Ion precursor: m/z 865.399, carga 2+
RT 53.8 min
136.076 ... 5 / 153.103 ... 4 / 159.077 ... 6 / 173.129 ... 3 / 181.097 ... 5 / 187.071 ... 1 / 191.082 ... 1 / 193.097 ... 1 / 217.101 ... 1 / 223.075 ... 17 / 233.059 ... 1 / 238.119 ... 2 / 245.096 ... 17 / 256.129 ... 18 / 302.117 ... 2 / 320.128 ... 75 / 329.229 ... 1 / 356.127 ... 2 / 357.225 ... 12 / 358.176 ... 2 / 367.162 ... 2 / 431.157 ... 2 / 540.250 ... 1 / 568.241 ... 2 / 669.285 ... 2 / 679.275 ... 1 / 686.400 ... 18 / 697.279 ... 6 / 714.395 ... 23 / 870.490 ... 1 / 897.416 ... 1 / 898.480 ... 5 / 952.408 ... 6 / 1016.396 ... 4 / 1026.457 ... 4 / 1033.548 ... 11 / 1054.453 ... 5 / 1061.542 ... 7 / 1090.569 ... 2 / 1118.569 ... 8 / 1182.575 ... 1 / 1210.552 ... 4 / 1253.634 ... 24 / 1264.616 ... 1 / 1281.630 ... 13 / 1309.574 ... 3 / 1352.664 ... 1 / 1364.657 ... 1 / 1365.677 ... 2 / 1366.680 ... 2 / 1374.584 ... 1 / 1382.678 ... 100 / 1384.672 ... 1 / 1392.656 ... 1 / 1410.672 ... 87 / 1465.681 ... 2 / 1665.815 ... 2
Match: SIRPPYPSYGYEPM(ox)G
Estimated probability: 0.99
Close rivals: nothing close
Theoretical neutral mass: 1728.7818 Da
Explained intensity: 91%
Cleavages seen: 8 of 14
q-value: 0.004
From protein: Amelogenin, X isoform (AMELX, Q99217)
Protein positions: 44-58
Protein's organism: Homo sapiens
Neutral mass: 1728.783 Da
Order not shown by the fragments: S1-R3, P4-Y6, P7-S8, M14-G15
Labelled peaks:
mz,ion
136.076,immonium Y
159.077,y2-CH4SO
173.129,a2
217.101,internal-PM(ox)-CO
223.075,y2
245.096,internal-PM(ox)
256.129,y3-CH4SO
302.117,y3-H2O
320.128,y3
329.229,a3
357.225,b3
358.176,internal-PPY
431.157,y4-H2O
568.241,internal-PSYGY
686.400,a6
697.279,internal-PSYGYE
714.395,b6
870.490,a8
898.480,b8
952.408,y9-CH4SO
1016.396,y9
1033.548,a9
1061.542,b9
1090.569,a10
1118.569,b10
1253.634,a11
1281.630,b11
1309.574,y12-CH4SO
1382.678,a12
1392.656,b12-H2O
1410.672,b12
1465.681,y13-CH4SO

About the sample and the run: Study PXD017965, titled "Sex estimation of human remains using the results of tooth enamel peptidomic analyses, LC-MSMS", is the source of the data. Taxon: Homo sapiens. Enamel etched with 1.5 M HCl (three 4-min or one 10-min incubation), dried, desalted on SDB-XC StageTips; nanoLC on 50 cm C18 column, Q Exactive Plus, data-dependent HCD MS/MS. Recorded for this sample: material: tooth enamel (archaeological remains). Prep note: protease digestion skipped.